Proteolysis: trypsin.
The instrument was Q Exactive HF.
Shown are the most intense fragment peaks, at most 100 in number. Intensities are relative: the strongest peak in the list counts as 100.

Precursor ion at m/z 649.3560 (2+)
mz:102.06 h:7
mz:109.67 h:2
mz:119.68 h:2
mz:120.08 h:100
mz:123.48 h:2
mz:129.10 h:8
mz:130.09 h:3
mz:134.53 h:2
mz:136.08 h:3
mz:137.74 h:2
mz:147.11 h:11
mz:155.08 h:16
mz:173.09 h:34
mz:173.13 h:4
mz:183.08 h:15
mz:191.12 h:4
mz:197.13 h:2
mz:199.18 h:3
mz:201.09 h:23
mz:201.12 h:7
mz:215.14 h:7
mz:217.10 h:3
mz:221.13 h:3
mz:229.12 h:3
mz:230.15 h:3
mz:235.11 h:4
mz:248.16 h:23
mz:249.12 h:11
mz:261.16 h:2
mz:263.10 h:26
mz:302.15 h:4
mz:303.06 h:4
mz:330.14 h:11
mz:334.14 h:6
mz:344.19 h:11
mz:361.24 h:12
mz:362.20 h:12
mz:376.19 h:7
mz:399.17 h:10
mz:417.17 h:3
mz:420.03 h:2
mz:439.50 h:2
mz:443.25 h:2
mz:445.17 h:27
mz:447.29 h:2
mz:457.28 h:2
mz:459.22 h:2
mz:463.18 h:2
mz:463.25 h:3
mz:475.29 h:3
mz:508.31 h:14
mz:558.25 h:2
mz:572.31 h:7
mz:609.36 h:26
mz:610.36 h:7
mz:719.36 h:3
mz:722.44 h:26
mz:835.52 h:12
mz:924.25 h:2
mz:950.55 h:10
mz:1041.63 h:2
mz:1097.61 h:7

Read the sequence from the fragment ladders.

The precursor at m/z 649.3560 with charge 2+ has a neutral mass of 1296.697 Da.

y ions in order from the C-terminus, measured from water plus a proton (19.018):
y1 147.11: +128.09 = K
y2 248.16: +101.05 = T
y3 361.24: +113.08 = L/I
y4 508.31: +147.07 = F
y5 609.36: +101.05 = T
y6 722.44: +113.08 = L/I
y7 835.52: +113.08 = L/I
y8 950.55: +115.03 = D
y9 1097.61: +147.06 = F
MH+ - last y ion: 200.09 = a gap, perhaps A + E

Starting from a proton (1.007), the b series reads from the N-terminus:
b2 201.09: +200.08 = a gap, perhaps A + E
b4 463.18: +262.09 = a gap, perhaps D + F, or M + M

Partial sequence: <gap 200.08>FDLLTFLTK. Any L could be I.

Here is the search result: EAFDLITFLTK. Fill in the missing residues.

200.08: EA, 200.080 by calculation
Its calculated mass is 1296.697 Da, and the precursor gives 1296.697.

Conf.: very high
Ion assignments: y1+ = 147.11, y2+ = 248.16, y3+ = 361.24, y4+ = 508.31, y5+ = 609.36, y6+ = 722.44, y7+ = 835.52, y8+ = 950.55, y9+ = 1097.61, b2+ = 201.09, b4+ = 463.18, y1-H2O+ = 129.10, y1-NH3+ = 130.09, y2-H2O+ = 230.15, b2-H2O+ = 183.08, b3-H2O+ = 330.14, b4-H2O+ = 445.17, b5-H2O+ = 558.25, a1+ = 102.06, a2+ = 173.09, internal-IT-H2O = 197.13, internal-DL-CO = 201.12, internal-IT = 215.14, internal-TF-CO = 221.13, internal-DL = 229.12, internal-FD-CO = 235.11, internal-TF = 249.12, internal-FL = 261.16, internal-FD = 263.10, internal-AFD = 334.14, internal-ITF-H2O = 344.19, internal-ITF = 362.20, internal-FDL = 376.19, internal-TFLT = 463.25, internal-LITF = 475.29, imm(F) = 120.08